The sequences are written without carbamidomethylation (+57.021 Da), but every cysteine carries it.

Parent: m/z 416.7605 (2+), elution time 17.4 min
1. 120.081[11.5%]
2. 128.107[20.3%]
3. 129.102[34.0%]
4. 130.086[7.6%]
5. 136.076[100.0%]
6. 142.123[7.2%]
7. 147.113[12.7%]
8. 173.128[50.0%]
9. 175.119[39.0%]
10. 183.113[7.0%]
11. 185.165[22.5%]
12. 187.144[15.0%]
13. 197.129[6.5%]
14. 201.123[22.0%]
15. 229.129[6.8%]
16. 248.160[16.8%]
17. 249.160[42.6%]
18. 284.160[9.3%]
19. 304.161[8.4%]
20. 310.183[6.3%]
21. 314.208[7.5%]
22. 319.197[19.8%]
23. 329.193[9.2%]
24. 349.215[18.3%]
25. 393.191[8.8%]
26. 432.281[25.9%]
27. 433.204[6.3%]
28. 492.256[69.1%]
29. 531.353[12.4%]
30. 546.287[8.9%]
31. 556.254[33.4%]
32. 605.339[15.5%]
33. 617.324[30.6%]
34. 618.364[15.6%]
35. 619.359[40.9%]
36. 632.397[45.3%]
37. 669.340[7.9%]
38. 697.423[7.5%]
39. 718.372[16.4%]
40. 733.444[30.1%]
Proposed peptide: VTTVLATK, very strong
Modifications: none
Chemical formula: C37H69N9O12
Error: -0.1 ppm
Bond coverage: 7 of 7
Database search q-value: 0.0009
From protein: Intermembrane lipid transfer protein VPS13D (VPS13D, Q5THJ4)
Annotation: 129.10 -> y1-H2O; 130.09 -> y1-NH3; 147.11 -> y1; 173.13 -> a2; 183.11 -> b2-H2O; 201.12 -> b2; 248.16 -> y2; 284.16 -> b3-H2O; 314.21 -> int(TVL); 319.20 -> y3; 432.28 -> y4; 531.35 -> y5; 632.40 -> y6; 733.44 -> y7

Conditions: Taxonomy: Homo sapiens. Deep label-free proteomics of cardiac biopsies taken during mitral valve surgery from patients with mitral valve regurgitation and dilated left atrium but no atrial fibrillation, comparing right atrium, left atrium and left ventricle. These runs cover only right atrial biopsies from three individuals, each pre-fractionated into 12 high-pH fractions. Proteolysis: trypsin. These are HCD spectra acquired on Q Exactive.